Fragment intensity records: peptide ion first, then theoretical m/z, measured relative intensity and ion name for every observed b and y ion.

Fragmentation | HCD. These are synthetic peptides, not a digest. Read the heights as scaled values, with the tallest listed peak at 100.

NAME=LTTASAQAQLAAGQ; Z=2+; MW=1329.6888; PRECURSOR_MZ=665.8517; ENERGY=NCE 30
|Mass|I(rel)|Ion|
|:---|:---|:---|
|147.076|100|y1|
|204.098|97|y2|
|215.139|13|b2|
|275.135|39|y3|
|346.172|19|y4|
|387.224|3|b4|
|459.256|11|y5|
|474.256|3|b5|
|545.293|4|b6|
|587.315|4|y6|
|658.352|6|y7|
|673.352|9|b7|
|744.389|8|b8|
|786.410|3|y8|
|857.448|2|y9|
|872.447|17|b9|
|985.531|7|b10|
|1056.568|5|b11|

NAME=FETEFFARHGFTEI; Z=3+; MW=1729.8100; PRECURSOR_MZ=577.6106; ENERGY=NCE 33
|Mass|I(rel)|Ion|
|:---|:---|:---|
|132.102|47|y1|
|277.118|100|b2|
|362.192|12|y3|
|378.166|32|b3|
|507.209|7|b4|
|539.277|7|y9^2|
|611.786|32|b10^2|
|612.812|32|y10^2|
|677.333|14|y11^2|
|685.320|13|b11^2|
|703.341|6|y6|
|727.857|71|y12^2|
|735.844|11|b12^2|
|792.378|32|y13^2|
|800.365|15|b13^2|
|859.442|10|y7|
|930.479|25|y8|
|1028.484|6|b8|
|1077.548|26|y9|
|1222.564|8|b10|
|1224.616|22|y10|

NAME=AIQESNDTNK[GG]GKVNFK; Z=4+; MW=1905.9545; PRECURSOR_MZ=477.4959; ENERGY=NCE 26
|Mass|I(rel)|Ion|
|:---|:---|:---|
|147.113|7|y1|
|185.128|71|b2|
|294.181|9|y2|
|313.187|22|b3|
|346.708|12|y6^2|
|383.884|7|y9^3|
|408.224|7|y3|
|442.230|12|b4|
|460.241|9|y11^3|
|467.777|16|y7^2|
|489.251|26|y12^3|
|507.293|13|y4|
|524.799|63|y8^2|
|529.262|8|b5|
|532.266|5|y13^3|
|574.952|62|y14^3|
|575.322|100|y9^2|
|612.646|9|y15^3|
|632.836|96|y10^2|
|689.857|34|y11^2|
|692.409|17|y6|
|733.373|71|y12^2|
|758.332|8|b7|
|797.895|23|y13^2|